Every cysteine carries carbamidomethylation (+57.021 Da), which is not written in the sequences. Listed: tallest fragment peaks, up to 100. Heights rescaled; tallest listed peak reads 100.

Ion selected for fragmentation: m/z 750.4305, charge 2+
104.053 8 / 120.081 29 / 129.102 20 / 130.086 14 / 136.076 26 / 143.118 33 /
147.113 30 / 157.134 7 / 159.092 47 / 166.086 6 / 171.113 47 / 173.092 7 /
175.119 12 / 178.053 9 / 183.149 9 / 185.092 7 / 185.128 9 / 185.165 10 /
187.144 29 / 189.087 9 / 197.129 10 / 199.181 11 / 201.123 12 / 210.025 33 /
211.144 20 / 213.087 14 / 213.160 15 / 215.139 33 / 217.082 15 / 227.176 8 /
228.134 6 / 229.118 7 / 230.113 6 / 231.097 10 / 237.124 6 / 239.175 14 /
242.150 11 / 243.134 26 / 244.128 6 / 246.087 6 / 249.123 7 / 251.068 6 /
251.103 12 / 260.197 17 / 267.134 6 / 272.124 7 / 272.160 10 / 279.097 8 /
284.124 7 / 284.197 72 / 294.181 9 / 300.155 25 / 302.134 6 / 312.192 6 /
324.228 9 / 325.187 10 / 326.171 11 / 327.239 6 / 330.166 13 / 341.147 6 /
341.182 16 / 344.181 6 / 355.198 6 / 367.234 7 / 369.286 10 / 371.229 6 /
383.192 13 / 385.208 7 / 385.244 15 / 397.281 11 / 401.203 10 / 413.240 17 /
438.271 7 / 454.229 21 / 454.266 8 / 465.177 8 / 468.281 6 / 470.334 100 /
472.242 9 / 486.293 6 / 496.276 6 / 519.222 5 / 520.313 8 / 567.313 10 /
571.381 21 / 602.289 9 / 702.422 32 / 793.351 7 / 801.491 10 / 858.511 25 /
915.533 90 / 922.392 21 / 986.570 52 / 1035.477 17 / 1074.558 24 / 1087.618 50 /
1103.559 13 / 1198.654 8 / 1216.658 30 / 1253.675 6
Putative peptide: LGIETAGGVMTPLIK, near certain, 99%
Mods: none
Molecular formula: C67H118N16O20S
Monoisotopic mass: 1498.8429 Da
Precursor mass error: +2.4 ppm
Matched intensity: 58%
Cleavages seen: 12 of 14
Precursor neutral mass: 1498.846 Da
Cleavage: one end was not made by the enzyme
Fragment annotation: {"147.113": "y1", "260.197": "y2", "470.334": "y4", "571.381": "y5", "702.422": "y6", "801.491": "y7", "858.511": "y8", "915.533": "y9", "986.570": "y10", "1087.618": "y11", "1216.658": "y12", "171.113": "b2", "284.197": "b3", "413.240": "b4", "129.102": "y1-H2O", "130.086": "y1-NH3", "1198.654": "y12-H2O", "496.276": "b5-H2O", "567.313": "b6-H2O", "143.118": "a2", "385.244": "a4", "173.092": "int TA", "183.149": "int PL-CO", "199.181": "int LI-CO", "211.144": "int PL", "213.087": "int ET-H2O", "215.139": "int IE-CO", "227.176": "int LI", "230.113": "int TAG", "231.097": "int ET", "243.134": "int IE", "284.124": "int ETA-H2O", "294.181": "int TPL-H2O", "300.155": "int GIE", "302.134": "int ETA", "312.192": "int TPL", "324.228": "int PLI", "326.171": "int IET-H2O", "344.181": "int IET", "401.203": "int GIET", "104.053": "imm M"}

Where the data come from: In terms of species, the sample is from Porites lobata. Sample conditions: material: coral fragment; extract: host S9 post-mitochondrial protein fraction, tryptic digest. For digestion, trypsin was used. Fragmentation: HCD; instrument: Q Exactive.